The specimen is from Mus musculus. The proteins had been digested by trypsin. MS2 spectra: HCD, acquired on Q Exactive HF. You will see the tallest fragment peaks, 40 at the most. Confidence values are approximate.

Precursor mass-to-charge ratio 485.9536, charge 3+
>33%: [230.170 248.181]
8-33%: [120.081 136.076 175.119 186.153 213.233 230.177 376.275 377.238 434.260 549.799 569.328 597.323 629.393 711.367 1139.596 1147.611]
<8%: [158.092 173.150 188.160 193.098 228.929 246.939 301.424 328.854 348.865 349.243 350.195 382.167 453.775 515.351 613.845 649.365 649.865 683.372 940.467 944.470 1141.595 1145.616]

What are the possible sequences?
(+229.16)-FGYNVNRK(+229.16)
Conf.: high
Close rivals: none

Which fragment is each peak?
120.081 imm F | 136.076 imm Y | 230.170 intact tag | 349.243 a1 | 376.275 y1 | 377.238 b1 | 434.260 b2 | 515.351 y2-NH3 | 569.328 a3 | 597.323 b3 | 629.393 y3-NH3 | 683.372 a4 | 711.367 b4

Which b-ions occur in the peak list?
b1, b2, b3 and b4.

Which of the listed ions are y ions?
y1.

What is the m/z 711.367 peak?
Ion b4 is the peak at m/z 711.367: the first 4 residues (FGYN), charge 1+.

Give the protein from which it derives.
Nucleolar protein 16 (Nop16, Q9CPT5), residues 13 to 20.